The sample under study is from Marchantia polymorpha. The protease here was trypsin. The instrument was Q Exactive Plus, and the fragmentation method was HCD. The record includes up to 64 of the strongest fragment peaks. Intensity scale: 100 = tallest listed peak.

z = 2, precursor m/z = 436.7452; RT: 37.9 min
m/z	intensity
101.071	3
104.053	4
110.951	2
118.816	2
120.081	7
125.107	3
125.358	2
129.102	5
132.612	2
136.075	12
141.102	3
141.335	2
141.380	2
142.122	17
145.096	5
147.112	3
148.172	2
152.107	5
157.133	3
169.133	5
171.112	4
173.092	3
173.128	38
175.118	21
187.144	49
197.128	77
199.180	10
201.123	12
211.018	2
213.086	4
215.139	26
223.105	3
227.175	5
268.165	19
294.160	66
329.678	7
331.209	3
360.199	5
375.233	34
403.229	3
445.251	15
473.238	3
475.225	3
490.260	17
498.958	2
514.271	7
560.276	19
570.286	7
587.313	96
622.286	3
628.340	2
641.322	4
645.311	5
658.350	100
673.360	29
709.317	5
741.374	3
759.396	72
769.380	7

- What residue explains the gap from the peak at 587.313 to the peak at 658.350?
  A difference of 71.037 is observed; it matches alanine (A), residue mass 71.037.

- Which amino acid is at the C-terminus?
  Arginine [R].

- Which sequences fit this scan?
  ITAPDSIR (prob. 99%)

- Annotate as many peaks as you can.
  internal-TA-CO 145.096
internal-TA 173.092
internal-SI-CO 173.128
y1 175.118
a2 187.144
b2-H2O 197.128
internal-SI 201.123
internal-PD 213.086
b2 215.139
b3-H2O 268.165
y5++ 294.160
y6++ 329.678
y3 375.233
y4-NH3 473.238
y4 490.260
y5-NH3 570.286
y5 587.313
y6-NH3 641.322
y6 658.350
y7 759.396

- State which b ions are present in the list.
  b2.

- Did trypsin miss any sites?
  Missed sites: 0.

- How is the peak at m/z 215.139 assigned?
  What appears at m/z 215.139 is b2, namely the first 2 residues (IT), charge 1+.

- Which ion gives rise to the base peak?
  m/z 658.350 is labelled y6, which refers to the last 6 residues (APDSIR), charge 1+.